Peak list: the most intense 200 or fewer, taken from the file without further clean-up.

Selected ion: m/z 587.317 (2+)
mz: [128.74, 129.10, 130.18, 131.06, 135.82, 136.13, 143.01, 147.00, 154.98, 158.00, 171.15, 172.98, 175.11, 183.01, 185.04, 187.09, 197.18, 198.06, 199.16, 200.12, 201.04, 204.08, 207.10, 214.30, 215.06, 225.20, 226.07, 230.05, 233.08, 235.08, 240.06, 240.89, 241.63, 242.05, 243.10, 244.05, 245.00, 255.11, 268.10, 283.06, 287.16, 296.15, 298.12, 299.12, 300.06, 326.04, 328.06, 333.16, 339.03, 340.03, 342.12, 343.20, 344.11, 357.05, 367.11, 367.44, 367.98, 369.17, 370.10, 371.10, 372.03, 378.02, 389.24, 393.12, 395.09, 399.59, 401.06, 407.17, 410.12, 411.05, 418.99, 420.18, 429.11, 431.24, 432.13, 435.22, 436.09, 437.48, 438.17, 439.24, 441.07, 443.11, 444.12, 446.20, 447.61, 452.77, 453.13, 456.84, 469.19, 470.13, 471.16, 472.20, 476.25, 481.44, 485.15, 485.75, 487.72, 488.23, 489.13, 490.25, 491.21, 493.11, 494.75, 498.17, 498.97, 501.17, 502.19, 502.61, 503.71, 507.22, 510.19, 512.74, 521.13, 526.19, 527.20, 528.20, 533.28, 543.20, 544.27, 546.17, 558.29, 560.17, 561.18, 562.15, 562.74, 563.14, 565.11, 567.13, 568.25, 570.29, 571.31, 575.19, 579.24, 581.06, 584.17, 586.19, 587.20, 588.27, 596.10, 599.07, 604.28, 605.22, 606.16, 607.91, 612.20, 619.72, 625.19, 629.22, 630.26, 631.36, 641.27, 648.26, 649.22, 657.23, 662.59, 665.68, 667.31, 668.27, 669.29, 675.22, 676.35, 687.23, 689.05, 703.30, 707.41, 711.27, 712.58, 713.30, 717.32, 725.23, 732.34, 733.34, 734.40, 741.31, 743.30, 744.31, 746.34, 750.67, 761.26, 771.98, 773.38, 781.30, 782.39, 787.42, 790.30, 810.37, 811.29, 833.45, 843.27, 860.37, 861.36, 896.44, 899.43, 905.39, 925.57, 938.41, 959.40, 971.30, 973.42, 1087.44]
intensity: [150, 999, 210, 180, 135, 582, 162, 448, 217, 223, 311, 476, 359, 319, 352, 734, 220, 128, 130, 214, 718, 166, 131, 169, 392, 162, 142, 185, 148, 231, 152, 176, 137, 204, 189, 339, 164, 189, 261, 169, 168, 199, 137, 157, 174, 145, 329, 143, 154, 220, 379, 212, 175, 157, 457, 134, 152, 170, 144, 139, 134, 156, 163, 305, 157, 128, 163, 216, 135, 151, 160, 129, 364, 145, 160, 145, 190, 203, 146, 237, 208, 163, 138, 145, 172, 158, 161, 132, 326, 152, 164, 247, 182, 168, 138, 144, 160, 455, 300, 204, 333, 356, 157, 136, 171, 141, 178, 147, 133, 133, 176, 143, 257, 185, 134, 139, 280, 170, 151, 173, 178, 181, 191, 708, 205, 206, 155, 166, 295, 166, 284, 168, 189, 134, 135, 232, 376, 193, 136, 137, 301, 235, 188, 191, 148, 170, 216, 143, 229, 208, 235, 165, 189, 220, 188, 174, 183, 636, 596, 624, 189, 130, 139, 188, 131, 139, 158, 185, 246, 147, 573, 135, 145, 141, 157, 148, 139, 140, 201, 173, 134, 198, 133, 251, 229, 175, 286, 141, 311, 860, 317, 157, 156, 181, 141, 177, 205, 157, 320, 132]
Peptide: EALGQIATGWK, probability 0.99
Modified residues: none
Chemical formula: C53H84N14O16
Calculated mass: 1172.6190 Da
Bonds covered: 8 of 10
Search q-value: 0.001
Protein: Putative signal transduction protein with Nacht domain (Tery_2498, Q111W9)
Observed mass: 1172.619 Da
Order not fixed by the main ion series: E1-A2, T8-G9
Fragment assignments: y(1)-H2O = 129.10, y(1) = 147.00, a(2) = 172.98, b(2)-H2O = 183.01, b(2) = 201.04, y(2) = 333.16, b(4) = 371.10, y(4) = 491.21, y(5) = 562.15, b(6) = 612.20, y(6) = 675.22, y(6) 13C = 676.35, y(8) = 860.37, y(8) 13C = 861.36, y(9) = 973.42

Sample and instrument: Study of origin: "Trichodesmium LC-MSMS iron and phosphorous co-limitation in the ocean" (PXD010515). The biological material was derived from Trichodesmium erythraeum IMS101. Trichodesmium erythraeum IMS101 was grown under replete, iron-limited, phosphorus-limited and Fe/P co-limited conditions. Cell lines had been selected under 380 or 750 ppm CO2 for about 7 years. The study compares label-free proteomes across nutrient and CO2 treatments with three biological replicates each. Peptides were produced with trypsin as the protease. The measurements were made on Orbitrap Fusion. Expect fragment mass errors of up to 0.5 m/z.